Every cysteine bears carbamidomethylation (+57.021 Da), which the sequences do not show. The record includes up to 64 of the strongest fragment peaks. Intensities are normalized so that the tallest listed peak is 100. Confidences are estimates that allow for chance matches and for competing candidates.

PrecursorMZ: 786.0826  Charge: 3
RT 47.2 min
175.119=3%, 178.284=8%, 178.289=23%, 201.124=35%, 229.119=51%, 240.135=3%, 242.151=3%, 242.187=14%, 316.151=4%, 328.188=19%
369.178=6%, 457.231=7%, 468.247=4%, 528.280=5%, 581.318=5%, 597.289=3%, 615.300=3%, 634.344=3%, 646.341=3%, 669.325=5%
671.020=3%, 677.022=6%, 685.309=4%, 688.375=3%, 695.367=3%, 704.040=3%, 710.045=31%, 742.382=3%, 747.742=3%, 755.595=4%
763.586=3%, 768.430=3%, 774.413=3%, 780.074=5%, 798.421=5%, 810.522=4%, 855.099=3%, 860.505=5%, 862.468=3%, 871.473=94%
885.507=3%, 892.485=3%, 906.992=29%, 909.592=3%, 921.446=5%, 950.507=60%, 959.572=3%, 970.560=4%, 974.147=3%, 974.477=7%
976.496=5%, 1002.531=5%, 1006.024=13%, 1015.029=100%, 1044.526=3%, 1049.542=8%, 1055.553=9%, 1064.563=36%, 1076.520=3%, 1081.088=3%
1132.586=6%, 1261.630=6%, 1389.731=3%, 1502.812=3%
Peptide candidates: {"DLVESAPAALKEGVSKDDAEALK": "very high"}
Formula: C101H170N26O38; Calculated monoisotopic mass: 2355.2169 Da; Explained intensity: 78%; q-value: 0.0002; Protein match: Large ribosomal subunit protein bL12 (rplL, P0A7K4); Residues: 86-108; Taxon: Escherichia coli; Order taken from the database: P7-A9, G13-V14, S15-D17, D18-K23
Ions assigned: y(6) (646.34), y(9) (976.50), y(11) (1132.59), y(12) (1261.63), y(13) (1389.73), y(13)++ (695.37), y(14) (1502.81), y(17)++ (871.47), y(18)++ (906.99), y(19)++ (950.51), y(20)++ (1015.03), y(20)+++ (677.02), y(21)++ (1064.56), y(21)+++ (710.05), y(22)+++ (747.74), b(2) (229.12), b(3) (328.19), b(4) (457.23), b(6) (615.30), y(2)-H2O (242.19), y(17)-H2O++ (862.47), y(20)-H2O++ (1006.02), y(21)-H2O++ (1055.55), b(6)-H2O (597.29), a(2) (201.12), precursor-H2O+++ (780.07), int. APA (240.14), int. VES (316.15)

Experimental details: This one is from Escherichia coli. Whole-cell cross-linking of E. coli, RpoB pull-down, digestion, peptide size-exclusion chromatography fractionation; LC-MS/MS on Orbitrap Fusion Lumos. Enzyme: trypsin. Measured on Orbitrap Fusion Lumos (HCD).